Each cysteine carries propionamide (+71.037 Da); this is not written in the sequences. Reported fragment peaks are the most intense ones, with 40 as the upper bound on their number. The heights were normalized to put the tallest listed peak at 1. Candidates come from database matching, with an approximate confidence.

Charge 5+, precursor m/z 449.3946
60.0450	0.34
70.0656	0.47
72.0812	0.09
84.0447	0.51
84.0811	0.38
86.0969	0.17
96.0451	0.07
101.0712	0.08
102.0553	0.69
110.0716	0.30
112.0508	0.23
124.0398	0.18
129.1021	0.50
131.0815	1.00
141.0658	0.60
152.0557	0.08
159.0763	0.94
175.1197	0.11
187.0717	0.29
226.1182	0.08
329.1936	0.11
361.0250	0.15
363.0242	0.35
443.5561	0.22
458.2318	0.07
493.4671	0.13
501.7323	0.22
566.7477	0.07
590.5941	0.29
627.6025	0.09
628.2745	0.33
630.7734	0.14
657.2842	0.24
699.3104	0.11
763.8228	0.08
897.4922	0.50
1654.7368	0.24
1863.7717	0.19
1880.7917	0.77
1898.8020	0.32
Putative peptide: GESAEDKEHEEGRDSEEGPR (prob. 99%)
Mods: none
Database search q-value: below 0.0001
Protein's organism: Homo sapiens
Precursor neutral mass: 2241.937 Da
Order not fixed by the main ion series: G1-E2, G12-E16, G18-P19
Peak identities:
60.0450 → imm. S
70.0656 → imm. P
84.0447 → imm. E-H2O
84.0811 → imm. K-NH3
102.0553 → imm. E
110.0716 → imm. H
159.0763 → a2
175.1197 → y1
187.0717 → b2
329.1936 → y3
458.2318 → y4
501.7323 → y9++
590.5941 → y15+++
630.7734 → y11++
657.2842 → y17+++
699.3104 → y12++
763.8228 → y13++
1654.7368 → y14
1880.7917 → y16-H2O
1898.8020 → y16

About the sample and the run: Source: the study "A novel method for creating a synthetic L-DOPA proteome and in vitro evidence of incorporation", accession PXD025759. The sample was sourced from Homo sapiens. Experimental condition: strain: SH-SY5Y; material: cell lysate tryptic digest (pooled, untreated cells); treatment: none (unconverted control digest); dose: none. The protein sample was treated with trypsin for digestion. Which instrument? Q Exactive.